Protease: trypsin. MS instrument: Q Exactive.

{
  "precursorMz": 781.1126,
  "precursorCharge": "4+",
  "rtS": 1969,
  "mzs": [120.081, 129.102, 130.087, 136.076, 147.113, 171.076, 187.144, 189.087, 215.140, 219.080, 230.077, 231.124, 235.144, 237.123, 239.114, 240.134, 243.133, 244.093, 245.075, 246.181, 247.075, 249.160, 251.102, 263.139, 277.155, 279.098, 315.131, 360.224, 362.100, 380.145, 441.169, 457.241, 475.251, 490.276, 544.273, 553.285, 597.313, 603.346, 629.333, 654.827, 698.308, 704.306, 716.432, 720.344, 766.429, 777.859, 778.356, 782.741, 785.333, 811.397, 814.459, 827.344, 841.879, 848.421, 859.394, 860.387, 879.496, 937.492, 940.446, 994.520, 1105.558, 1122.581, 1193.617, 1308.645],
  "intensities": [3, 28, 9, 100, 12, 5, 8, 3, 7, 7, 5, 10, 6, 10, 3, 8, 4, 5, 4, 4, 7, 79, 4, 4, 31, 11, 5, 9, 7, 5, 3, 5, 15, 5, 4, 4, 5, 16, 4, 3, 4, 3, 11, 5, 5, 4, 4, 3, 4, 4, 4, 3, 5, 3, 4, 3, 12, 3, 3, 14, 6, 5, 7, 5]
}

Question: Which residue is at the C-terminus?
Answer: Lysine, symbol K.

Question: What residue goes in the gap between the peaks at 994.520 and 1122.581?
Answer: A residue mass of 128.059, that of glutamine (Q), matches the observed gap of 128.061.

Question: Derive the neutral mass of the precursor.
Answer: In daltons, 3120.421, from (m/z − 1.00728) × 4.

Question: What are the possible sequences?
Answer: LYIEKHTSDESTYDMDAQDYLKDNVK
Confidence in the match: 99%
Runners-up: none found

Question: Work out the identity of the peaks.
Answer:
Y immonium	136.08
a2	249.16
b2	277.16
y1-H2O	129.10
y5	603.35
y4	475.25
y8	994.52
y7	879.50
y1	147.11
int. YD	279.10
y6	716.43
y3	360.22
y1-NH3	130.09
int. DM	247.08
int. IE-CO	215.14
int. DMD	362.10
int. DM-CO	219.08
y10	1193.62
y9-NH3	1105.56
int. TYD	380.15
y12++	720.34
y4-H2O	457.24
y11	1308.65
int. TS-H2O	171.08
b6-H2O	766.43
b14++	841.88
int. QD	244.09
y9	1122.58
y10++	597.31
int. DN	230.08
int. DAQ	315.13
int. IE	243.13
y9-NH3++	553.29
y13++ isotope	778.36
int. YD-CO	251.10
b9++	544.27
y13++	777.86
y2	246.18
int. DE	245.08
y14++	859.39
int. TS	189.09
y11++	654.83
int. HT	239.11

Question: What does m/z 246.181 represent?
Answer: m/z: 246.181 | Ion: y2 | Description: the last 2 residues (VK), charge 1+